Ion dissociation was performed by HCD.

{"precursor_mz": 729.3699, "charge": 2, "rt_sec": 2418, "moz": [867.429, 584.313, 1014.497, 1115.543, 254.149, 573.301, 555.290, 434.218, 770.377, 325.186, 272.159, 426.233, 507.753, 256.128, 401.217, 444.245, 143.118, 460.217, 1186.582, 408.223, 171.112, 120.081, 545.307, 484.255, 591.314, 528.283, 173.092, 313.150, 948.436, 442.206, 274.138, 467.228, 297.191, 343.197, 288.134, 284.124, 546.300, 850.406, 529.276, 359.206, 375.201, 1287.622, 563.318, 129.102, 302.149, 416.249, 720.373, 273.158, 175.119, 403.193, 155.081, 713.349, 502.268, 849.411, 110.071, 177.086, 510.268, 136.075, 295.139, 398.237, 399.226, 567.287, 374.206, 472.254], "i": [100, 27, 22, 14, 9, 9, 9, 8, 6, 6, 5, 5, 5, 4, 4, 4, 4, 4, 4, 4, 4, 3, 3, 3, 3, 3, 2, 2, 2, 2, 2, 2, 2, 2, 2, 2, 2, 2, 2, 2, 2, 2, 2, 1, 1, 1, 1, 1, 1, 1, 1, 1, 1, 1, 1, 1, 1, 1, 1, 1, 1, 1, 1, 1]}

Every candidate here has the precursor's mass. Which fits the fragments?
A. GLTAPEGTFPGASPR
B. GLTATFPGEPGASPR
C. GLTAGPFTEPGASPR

The peptide is GLTATFPGEPGASPR (B).

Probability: 0.99
Peak assignments:
- y9, 867.43
- y6, 584.31
- y10, 1014.50
- y11, 1115.54
- b3-H2O, 254.15
- b6-H2O, 573.30
- y9++, 434.22
- y8, 770.38
- b4-H2O, 325.19
- b3, 272.16
- b5-H2O, 426.23
- y10++, 507.75
- int. ASP, 256.13
- b5, 444.25
- a2, 143.12
- b13, 1186.58
- b2, 171.11
- immonium F, 120.08
- b6, 591.31
- int. TA, 173.09
- int. PGAS, 313.15
- int. TAT, 274.14
- b4, 343.20
- int. PGE, 284.12
- y9-NH3, 850.41
- y3, 359.21
- y13, 1287.62
- a6, 563.32
- int. FPG, 302.15
- a5, 416.25
- p-H2O++, 720.37
- y1, 175.12
- int. TFPG, 403.19
- int. PG, 155.08
- y7, 713.35
- y9-H2O, 849.41
- y6-NH3, 567.29